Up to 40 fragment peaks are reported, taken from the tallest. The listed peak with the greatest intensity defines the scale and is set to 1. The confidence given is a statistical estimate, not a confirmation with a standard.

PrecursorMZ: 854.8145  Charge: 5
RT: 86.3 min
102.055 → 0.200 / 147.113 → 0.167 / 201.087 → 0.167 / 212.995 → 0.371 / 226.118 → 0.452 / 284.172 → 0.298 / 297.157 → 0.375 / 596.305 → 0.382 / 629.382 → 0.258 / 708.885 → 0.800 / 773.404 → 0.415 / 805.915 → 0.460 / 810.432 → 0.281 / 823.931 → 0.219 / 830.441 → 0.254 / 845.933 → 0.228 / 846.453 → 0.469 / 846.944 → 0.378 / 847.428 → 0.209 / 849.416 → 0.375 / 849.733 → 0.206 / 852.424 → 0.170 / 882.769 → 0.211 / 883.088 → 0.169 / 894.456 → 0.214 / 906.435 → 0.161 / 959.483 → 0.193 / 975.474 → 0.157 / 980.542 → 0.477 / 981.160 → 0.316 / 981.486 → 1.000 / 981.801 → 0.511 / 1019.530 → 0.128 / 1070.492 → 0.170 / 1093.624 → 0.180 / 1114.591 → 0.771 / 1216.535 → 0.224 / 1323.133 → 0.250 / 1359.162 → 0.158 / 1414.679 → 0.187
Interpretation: QISIDESENAELPQAPEAENSTEELEPSPPLRQLEDHK (confidence 60%); or something else (confidence 40%)
Peaks accounted for:
147.113  y(1)+ +K
284.172  y(2)+ +H
708.885  y(12)++
773.404  y(13)++ +E
894.456  y(15)++ +EL
1323.133  y(23)++
981.160  y(26)+++ +PQA
1216.535  b(11)+
297.157  internal-PQA
102.055  Imm-E
981.486  y(26)+++ 13C

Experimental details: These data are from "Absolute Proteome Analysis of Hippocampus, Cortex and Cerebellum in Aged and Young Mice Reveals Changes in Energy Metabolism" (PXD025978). organism=Mus musculus. Conditions of this sample: strain: C57BL/10J; extract: SDS lysate, MED FASP LysC and trypsin digest. The proteins were cleaved with trypsin. How were the spectra acquired? On Q Exactive HF, using HCD.